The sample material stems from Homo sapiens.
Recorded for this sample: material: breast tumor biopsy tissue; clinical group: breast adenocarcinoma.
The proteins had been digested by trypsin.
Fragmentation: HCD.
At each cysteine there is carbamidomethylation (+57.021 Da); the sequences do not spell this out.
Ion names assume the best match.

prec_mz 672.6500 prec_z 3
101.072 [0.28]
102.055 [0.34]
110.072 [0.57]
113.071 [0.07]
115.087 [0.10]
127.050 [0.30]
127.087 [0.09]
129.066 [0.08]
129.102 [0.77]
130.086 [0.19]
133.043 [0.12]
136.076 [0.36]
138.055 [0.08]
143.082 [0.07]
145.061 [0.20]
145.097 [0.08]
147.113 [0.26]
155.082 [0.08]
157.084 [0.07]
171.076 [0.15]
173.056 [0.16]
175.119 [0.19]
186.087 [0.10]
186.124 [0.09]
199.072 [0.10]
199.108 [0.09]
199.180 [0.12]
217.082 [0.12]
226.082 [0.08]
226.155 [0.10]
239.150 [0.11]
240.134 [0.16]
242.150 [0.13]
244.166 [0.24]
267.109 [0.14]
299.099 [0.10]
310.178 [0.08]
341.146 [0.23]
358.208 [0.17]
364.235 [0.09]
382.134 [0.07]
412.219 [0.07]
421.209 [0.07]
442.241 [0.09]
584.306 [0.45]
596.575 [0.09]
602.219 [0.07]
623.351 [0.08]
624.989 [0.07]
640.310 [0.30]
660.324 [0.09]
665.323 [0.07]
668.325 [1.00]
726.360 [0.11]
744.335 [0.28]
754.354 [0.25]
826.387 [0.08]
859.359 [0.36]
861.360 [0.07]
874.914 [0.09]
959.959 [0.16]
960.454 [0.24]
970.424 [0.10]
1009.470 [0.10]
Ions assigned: {"147.113": "y1 +K", "244.166": "y2 +P", "358.208": "y3 +N", "584.306": "y5 +PE", "744.335": "y6 +C", "859.359": "y7 +D", "129.102": "y1-H2O", "130.086": "y1-NH3", "226.155": "y2-H2O", "239.150": "b2-H2O", "240.134": "b2-NH3", "623.351": "b6-H2O", "101.072": "a1", "341.146": "int PEN", "102.055": "immonium E", "133.043": "immonium C(cam)"}
Candidate: QKIAAESSENVDCPENPK
Est. probability: 90%
Could also be: n/a
PTMs: only the fixed ones | Formula: C82H134N24O33S | Precursor mass error: +0.8 ppm | Share of listed intensity explained: 37% | Bond coverage: 6 of 17 | Protein match: Leucine-rich repeat flightless-interacting protein 1 (LRRFIP1, Q32MZ4) | Residues: 632-649 | Taxon: Homo sapiens | Precursor neutral mass: 2014.928 Da | Residues the ladder does not order: Q1-V11, P14-E15